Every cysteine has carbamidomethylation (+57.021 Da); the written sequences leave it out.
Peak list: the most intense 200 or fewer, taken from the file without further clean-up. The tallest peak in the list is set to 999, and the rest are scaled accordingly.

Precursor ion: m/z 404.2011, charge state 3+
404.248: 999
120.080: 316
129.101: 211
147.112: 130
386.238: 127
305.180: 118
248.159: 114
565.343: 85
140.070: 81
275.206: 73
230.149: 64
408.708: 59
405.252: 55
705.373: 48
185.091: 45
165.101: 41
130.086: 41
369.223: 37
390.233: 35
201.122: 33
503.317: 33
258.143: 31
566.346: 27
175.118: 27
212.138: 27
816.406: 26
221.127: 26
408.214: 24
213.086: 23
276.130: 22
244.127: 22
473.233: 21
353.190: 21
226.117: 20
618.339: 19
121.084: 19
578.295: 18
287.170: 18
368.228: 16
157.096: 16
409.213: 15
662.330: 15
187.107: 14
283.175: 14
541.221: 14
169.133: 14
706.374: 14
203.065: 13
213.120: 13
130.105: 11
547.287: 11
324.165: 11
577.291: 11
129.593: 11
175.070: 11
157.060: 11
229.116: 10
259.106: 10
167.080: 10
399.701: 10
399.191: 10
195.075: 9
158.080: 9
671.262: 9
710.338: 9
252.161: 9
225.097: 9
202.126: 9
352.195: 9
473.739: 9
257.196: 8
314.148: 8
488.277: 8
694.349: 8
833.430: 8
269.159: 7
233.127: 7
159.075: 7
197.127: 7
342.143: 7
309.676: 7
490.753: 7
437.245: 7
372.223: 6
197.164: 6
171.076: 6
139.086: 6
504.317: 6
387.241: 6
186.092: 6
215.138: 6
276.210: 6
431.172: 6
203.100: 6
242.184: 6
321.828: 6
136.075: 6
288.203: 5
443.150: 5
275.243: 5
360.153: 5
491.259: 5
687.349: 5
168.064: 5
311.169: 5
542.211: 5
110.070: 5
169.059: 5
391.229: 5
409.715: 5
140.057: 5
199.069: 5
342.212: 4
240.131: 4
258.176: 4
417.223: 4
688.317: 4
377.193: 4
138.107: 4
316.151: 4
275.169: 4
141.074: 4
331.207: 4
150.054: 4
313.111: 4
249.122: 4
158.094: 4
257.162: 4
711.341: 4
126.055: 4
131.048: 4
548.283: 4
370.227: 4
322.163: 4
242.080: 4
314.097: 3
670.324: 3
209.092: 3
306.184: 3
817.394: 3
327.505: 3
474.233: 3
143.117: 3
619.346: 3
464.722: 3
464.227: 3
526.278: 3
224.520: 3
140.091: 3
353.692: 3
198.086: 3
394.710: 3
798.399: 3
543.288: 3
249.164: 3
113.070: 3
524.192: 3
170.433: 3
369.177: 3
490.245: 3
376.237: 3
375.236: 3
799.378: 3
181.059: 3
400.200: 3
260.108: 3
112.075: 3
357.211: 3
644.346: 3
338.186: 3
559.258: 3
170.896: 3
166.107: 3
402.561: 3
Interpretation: ETFQSDIDKK (0.99)
PTMs: none
Molecular formula: C52H83N13O20
Calculated mass: 1209.5877 Da
Explained intensity: 31%
Bonds covered: 8 of 9
Labelled peaks: [(120.080, "F immonium"), (129.101, "y1-H2O"), (147.112, "y1"), (275.206, "y2"), (408.708, "y7-NH3^2"), (705.373, "y6"), (130.086, "y1-NH3"), (390.233, "y3"), (503.317, "y4"), (816.406, "y7-NH3"), (408.214, "y7-H2O^2"), (213.086, "b2-H2O"), (353.190, "y6^2"), (618.339, "y5"), (121.084, "F immonium 13C"), (409.213, "y7-NH3^2 13C"), (187.107, "y3-NH3^2"), (706.374, "y6 13C"), (130.105, "y1-H2O 13C"), (129.593, "y2-NH3^2"), (252.161, "y4^2"), (257.196, "y2-H2O"), (833.430, "y7"), (309.676, "y5^2"), (490.753, "y8^2"), (372.223, "y3-H2O"), (504.317, "y4 13C"), (276.210, "y2 13C"), (431.172, "int(SDID)"), (203.100, "a2"), (360.153, "b3-H2O"), (491.259, "y8^2 13C"), (409.715, "y7-NH3^2 13C2"), (417.223, "y7^2"), (138.107, "y2^2"), (327.505, "y8^3"), (619.346, "y5 13C"), (353.692, "y6^2 13C"), (357.211, "int(IDK)")]

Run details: Protease for the digest: trypsin. Note that the data were acquired on Orbitrap Exploris 480 with HCD fragmentation.